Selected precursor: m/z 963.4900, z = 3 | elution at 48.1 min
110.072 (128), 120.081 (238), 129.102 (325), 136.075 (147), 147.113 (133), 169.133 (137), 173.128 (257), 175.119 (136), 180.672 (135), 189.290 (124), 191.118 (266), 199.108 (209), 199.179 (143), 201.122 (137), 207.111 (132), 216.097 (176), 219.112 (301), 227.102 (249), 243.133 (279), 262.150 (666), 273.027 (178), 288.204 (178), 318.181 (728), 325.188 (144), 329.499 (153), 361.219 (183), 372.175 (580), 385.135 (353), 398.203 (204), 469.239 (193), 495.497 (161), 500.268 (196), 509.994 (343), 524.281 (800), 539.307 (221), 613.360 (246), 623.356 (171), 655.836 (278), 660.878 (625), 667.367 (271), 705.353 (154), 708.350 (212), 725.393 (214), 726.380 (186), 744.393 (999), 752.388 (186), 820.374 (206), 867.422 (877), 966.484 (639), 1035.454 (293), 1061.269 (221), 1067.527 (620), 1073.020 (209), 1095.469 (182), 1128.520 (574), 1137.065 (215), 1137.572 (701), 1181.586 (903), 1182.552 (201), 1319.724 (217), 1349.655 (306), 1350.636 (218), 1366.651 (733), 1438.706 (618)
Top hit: KIEEIMPN(+0.98)GDPLLAGQNTVDEVYVSR
Chance of being right: 0.80
Other candidates: KIEEIMPNGDPLLAGQNTVDEVYVSR isolated at M+1 - 0.05
Either deamidation, or the instrument picked a heavier isotope.
Protein: Signal transducer and activator of transcription 2 (STAT2, P52630)
Location: 811-836
Protein's organism: Homo sapiens
Peak identities, assuming the first: 175.119 = y1; 262.150 = y2; 361.219 = y3; 524.281 = y4; 623.356 = y5; 752.388 = y6; 867.422 = y7; 966.484 = y8; 1067.527 = y9; 1181.586 = y10; 1366.651 = y12; 1073.020 = y20^2; 500.268 = b4; 613.360 = b5; 744.393 = b6; 1128.520 = b10; 726.380 = b13^2; 1349.655 = y12-NH3; 173.128 = internal TV-CO; 201.122 = internal TV; 216.097 = internal NT; 243.133 = internal IE; 372.175 = internal IEE; 385.135 = internal PN(+0.98)GD; 136.075 = Y immonium

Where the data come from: Sample species: Homo sapiens. Fragmentation method: HCD.